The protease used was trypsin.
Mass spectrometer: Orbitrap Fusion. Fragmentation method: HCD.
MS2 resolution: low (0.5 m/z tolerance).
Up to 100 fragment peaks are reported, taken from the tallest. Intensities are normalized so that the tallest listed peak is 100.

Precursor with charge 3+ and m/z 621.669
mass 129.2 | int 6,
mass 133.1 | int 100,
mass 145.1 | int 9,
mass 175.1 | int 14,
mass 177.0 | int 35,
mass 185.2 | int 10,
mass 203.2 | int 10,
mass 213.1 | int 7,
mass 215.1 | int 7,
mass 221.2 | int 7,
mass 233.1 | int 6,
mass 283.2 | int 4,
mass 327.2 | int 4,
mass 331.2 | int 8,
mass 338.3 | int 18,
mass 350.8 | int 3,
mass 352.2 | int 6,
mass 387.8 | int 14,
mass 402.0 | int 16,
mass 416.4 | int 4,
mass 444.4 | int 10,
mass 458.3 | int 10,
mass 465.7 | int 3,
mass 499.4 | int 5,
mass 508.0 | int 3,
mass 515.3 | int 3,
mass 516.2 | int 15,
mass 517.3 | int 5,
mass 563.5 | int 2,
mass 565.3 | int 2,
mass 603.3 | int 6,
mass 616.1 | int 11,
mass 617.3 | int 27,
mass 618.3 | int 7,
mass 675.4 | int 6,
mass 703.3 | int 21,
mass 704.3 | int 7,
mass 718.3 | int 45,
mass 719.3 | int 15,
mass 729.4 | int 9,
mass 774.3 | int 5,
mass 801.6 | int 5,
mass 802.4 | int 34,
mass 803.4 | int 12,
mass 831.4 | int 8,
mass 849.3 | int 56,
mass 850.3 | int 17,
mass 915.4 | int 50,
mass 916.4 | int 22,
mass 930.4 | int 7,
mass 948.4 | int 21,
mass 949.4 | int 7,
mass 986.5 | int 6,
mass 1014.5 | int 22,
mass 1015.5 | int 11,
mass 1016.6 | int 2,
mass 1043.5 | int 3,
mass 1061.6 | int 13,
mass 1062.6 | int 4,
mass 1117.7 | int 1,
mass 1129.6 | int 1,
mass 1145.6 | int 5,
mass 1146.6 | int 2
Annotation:
175.1  y1
331.2  y3
516.2  y5
617.3  y6
718.3  y7
849.3  y8
948.4  y9
1061.6  y10
703.3  b6
352.2  b6(2+)
802.4  b7
915.4  b8
458.3  b8(2+)
1014.5  b9
1145.6  b10
831.4  y8-H2O
930.4  y9-H2O
465.7  y9-H2O(2+)
1043.5  y10-H2O
675.4  a6
402.0  b7(2+) or y4
517.3  y5+i
618.3  y6+i
704.3  b6+i
719.3  y7+i
803.4  b7+i
850.3  y8+i
916.4  b8+i
949.4  y9+i
1015.5  b9+i
1062.6  y10+i
1146.6  b10+i
Best hit: ADFRNVVLVMTTNAGVR 99%
Modifications: none | Elemental formula: C80H135N25O24S | Calculated monoisotopic mass: 1861.9833 Da | Intensity explained: 61% | Measured neutral mass: 1861.985 Da